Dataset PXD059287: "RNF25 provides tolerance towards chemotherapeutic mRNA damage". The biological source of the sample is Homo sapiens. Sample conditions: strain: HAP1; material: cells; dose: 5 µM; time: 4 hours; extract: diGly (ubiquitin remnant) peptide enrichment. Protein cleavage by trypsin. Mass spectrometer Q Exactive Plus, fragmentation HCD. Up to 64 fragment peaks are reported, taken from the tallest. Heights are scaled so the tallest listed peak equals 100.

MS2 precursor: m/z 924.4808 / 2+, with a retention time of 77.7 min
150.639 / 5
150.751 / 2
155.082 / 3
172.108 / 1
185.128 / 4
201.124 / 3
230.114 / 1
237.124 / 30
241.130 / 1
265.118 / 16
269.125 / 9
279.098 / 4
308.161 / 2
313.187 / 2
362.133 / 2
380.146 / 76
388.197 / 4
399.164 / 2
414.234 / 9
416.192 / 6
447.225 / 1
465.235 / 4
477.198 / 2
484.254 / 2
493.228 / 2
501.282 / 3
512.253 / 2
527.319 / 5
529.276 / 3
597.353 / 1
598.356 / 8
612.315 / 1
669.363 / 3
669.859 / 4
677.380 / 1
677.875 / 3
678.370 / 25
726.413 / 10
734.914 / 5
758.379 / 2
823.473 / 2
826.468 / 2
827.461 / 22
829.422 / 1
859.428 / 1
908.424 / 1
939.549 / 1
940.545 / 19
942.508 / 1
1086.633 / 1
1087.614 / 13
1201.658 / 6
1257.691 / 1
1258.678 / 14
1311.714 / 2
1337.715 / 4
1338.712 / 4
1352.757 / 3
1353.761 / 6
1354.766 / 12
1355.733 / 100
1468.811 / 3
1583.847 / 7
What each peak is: y12 = 1355.73; b3 = 380.15; a2 = 237.12; y12^2+ = 678.37; y7 = 827.46; y8 = 940.55; b2 = 265.12; y11 = 1258.68; y9 = 1087.61; y6 = 726.41; y3 = 414.23; internal PGN = 269.13; y5 = 598.36; y14 = 1583.85; y10 = 1201.66; internal PGNF = 416.19; y13^2+ = 734.91; y4 = 527.32; y12-NH3^2+ = 669.86; internal YD = 279.10; y12-NH3 = 1338.71; y1 = 185.13; a4 = 465.24; y12-H2O = 1337.72; internal PGNFL = 529.28; internal PG = 155.08; y12-H2O^2+ = 669.36; y13 = 1468.81; b3-H2O = 362.13; b4 = 493.23; y2 = 313.19; b8 = 908.42; internal TQ = 230.11
Top hit: TYDLPGNFLTQALTQR[Label:13C(6)15N(4)]
Match probability: 99%
Theoretical neutral mass: 1846.9453 Da
Precursor mass error: +1.0 ppm
Cleavages seen: 14 of 15
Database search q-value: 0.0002
Protein's organism: Homo sapiens
Order taken from the database: T1-Y2